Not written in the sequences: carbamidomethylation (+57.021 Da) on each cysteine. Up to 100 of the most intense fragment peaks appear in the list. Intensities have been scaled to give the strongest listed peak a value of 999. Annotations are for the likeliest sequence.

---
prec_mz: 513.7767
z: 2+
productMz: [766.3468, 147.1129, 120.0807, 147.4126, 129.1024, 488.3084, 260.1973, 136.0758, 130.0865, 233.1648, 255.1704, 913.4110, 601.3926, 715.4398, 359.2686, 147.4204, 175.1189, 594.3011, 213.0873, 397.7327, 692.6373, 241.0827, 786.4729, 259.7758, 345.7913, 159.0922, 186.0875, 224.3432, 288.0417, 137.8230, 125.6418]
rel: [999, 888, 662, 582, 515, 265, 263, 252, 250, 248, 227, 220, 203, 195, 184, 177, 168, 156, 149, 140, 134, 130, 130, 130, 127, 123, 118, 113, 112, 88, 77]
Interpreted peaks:
mz,ion
147.1129,y(1) +K
359.2686,y(3) +LV
488.3084,y(4) +E
601.3926,y(5) +L
715.4398,y(6) +N
786.4729,y(7) +A
241.0827,b(2) +[-17.0265]-QE
129.1024,y(1)-H2O
130.0865,y(1)-NH3
213.0873,a(2)
First choice: [-17.0265]-QEANLELVK
Certainty: high
Other contenders: -
Modified residues: cyclisation to pyroglutamate on the N-terminus | Chemical formula: C45H75N11O16 | Theoretical neutral mass: 1025.5393 Da | Explained intensity: 36% | Bonds covered: 6 of 8 | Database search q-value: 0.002

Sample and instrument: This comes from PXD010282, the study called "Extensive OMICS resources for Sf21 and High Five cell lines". Species in the dataset: Spodoptera frugiperda and Trichoplusia ni. Sample details: strain: High Five; material: cells; extract: tryptic peptides, high pH reversed-phase prefractionated; method: MaxQuant Andromeda peak list, HCD FTMS. The digesting enzyme was trypsin. Processing: isotope clusters collapsed and converted to charge 1; other peaks left as measured.